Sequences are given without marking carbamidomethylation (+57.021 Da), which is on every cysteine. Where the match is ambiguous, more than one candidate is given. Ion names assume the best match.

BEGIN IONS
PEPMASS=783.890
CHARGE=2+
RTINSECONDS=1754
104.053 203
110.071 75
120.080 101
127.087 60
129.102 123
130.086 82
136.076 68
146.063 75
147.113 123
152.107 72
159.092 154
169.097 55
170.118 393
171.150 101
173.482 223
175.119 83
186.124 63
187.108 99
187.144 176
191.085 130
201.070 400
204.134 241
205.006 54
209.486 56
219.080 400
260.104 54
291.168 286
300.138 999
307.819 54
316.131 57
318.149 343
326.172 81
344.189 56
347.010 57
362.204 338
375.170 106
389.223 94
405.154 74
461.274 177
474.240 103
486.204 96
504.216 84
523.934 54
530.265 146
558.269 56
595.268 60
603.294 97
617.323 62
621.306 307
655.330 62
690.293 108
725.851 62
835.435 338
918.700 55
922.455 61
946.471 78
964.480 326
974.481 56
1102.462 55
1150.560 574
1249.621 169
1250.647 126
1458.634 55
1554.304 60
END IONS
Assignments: 104.053 is immonium M, 129.102 is y1-H2O, 130.086 is y1-NH3, 147.113 is y1, 159.092 is immonium W, 186.124 is y2-H2O, 187.108 is y2-NH3, 191.085 is a2, 201.070 is b2-H2O, 204.134 is y2, 219.080 is b2, 291.168 is y3, 300.138 is b3-H2O, 316.131 is internal WE, 318.149 is b3, 344.189 is y4-H2O, 362.204 is y4, 375.170 is internal K(+86.04)C, 461.274 is y5, 474.240 is internal K(+86.04)CV, 486.204 is internal EK(+86.04)C-H2O, 504.216 is internal EK(+86.04)C, 530.265 is internal WEK(+86.04), 603.294 is b5, 621.306 is y6, 690.293 is internal WEK(+86.04)C, 835.435 is y7, 946.471 is b7, 964.480 is y8, 1150.560 is y9, 1249.621 is y10
Proposed peptide: MSVVWEK(+86.04)CVASGK
Certainty: probable
Mods: hydroxyisobutyrylation on K7; Chemical formula: C68H111N17O21S2; Monoisotopic mass: 1565.7582 Da; Explained intensity: 71%; Bond coverage: 11 of 12; Protein's organism: Mus musculus; Neutral mass: 1565.765 Da; Order taken from the database: M1-S2

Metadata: Sampled organism(s): Mus musculus. Enzymatic digestion was performed using trypsin. Recorded with HCD fragmentation (instrument: Q Exactive Plus).